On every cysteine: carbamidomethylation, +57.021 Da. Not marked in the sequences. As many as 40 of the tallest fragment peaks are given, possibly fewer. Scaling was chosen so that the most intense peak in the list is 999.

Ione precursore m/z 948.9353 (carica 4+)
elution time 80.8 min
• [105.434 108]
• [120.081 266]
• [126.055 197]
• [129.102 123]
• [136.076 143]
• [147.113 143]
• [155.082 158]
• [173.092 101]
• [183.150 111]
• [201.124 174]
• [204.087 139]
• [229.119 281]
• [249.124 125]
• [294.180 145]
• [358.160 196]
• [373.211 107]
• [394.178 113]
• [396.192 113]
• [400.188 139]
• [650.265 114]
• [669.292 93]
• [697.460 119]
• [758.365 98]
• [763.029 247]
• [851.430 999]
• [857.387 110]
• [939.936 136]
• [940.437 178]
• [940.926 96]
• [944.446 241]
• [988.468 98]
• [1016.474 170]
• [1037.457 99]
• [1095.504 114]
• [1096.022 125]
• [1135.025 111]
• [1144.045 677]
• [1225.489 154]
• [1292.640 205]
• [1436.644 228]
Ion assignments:
y1+ +K	147.113
y2+ +F	294.180
y7+	851.430
y16++	944.446
y18++ +GS	1016.474
y20++ +GT	1095.504
y21++ +P	1144.045
y21+++	763.029
b2+ +VE	229.119
b3+ +E	358.160
b5+ +YE	650.265
b11+	1225.489
y1-H2O+	129.102
y21-H2O++	1135.025
a2+	201.124
internal GP	155.082
internal FT	249.124
immonium F	120.081
immonium Y	136.076
Best candidate: VEEYEGPGFCGPLAPGTGSPFTSCHAHVPPESFFK
Match confidence: fairly high, 90%
Mods: only the fixed ones
Monoisotopic mass: 3791.7025 Da
Error: +2.5 ppm
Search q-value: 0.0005
Species: Mus musculus
Neutral mass: 3791.712 Da
Stretches of unproven order: V1-E2, Y4-E5, G6-G11, P12-A14, G16-T17, G18-S19, P20-V28, P29-F33

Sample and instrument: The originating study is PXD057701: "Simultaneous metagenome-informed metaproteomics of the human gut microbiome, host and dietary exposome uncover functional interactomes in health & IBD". Species in the dataset: Homo sapiens and Mus musculus. Enzymatic digestion was performed using trypsin. The technique used to fragment the peptides was HCD.